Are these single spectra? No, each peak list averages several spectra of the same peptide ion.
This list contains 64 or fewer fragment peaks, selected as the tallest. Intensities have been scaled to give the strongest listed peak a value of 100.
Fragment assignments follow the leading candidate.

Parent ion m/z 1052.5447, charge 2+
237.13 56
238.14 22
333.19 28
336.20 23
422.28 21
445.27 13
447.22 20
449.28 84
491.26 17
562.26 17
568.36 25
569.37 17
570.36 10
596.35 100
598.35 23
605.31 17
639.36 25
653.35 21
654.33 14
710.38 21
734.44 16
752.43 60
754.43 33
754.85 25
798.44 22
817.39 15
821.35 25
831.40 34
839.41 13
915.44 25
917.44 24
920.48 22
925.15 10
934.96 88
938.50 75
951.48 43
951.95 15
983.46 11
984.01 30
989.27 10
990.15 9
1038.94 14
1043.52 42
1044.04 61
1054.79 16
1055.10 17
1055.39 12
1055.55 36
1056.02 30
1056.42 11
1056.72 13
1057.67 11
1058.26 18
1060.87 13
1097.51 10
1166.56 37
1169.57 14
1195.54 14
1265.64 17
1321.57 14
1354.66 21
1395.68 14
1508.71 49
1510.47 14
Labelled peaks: 237.13 [b2+] | 336.20 [b3+] | 445.27 [y5+] | 449.28 [b4+] | 568.36 [a5+] | 569.37 [a5+ isotope] | 596.35 [b5+] | 639.36 [y7+] | 653.35 [b6+] | 710.38 [b7+] | 752.43 [y8+] | 754.85 [y16++] | 839.41 [b8+] | 915.44 [b18++] | 920.48 [b9-H2O+] | 938.50 [b9+] | 984.01 [y20++] | 1043.52 [parent-H2O++] | 1044.04 [parent-NH3++] | 1166.56 [y12+] | 1265.64 [y13+] | 1508.71 [y16+]
ID: HVVLFGGEVDPSDLGHLGAGK (prob. 0.98)
Backbone bonds with an ion: 13 of 20; Residues whose order the peaks leave open: D10-D13, G15-H16, L17-G18, A19-K21

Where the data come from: The sample was prepared from Zea mays. How were the ions fragmented? By CID.